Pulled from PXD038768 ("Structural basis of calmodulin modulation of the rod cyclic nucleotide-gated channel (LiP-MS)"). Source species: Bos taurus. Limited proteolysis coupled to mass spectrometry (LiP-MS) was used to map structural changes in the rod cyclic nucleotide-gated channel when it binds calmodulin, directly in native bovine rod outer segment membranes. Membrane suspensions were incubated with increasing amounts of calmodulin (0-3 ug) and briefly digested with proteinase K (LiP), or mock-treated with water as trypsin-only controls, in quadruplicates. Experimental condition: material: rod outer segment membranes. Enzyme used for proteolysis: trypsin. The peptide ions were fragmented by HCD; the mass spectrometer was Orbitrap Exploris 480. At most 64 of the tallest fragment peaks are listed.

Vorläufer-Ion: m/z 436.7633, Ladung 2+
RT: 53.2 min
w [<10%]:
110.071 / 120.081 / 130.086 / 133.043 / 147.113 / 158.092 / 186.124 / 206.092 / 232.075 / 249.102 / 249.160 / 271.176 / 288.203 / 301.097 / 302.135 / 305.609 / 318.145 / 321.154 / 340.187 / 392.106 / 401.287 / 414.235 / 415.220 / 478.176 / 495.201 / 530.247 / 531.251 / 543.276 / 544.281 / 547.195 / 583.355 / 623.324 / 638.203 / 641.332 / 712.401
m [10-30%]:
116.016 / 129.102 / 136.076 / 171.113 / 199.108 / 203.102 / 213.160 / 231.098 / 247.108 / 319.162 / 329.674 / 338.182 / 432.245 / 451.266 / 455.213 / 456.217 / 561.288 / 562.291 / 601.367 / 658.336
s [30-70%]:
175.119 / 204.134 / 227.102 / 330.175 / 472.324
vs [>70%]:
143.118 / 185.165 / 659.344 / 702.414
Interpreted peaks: [(175.12, "y1 +R"), (288.20, "y2 +I"), (401.29, "y3 +L"), (472.32, "y4 +A"), (601.37, "y5 +E"), (702.41, "y6 +T"), (171.11, "b2 +AV"), (158.09, "y1-NH3"), (271.18, "y2-NH3"), (583.36, "y5-H2O"), (143.12, "a2"), (302.14, "internal TEA"), (415.22, "internal TEAL")]
Best candidate: AVTEALIR [firm, 99%]
Chemical formula: C38H69N11O12
Precursor error: -0.8 ppm
Explained intensity: 30%
Cleavages seen: 6 of 7
Protein's organism: Bos taurus
Order taken from the database: A1-V2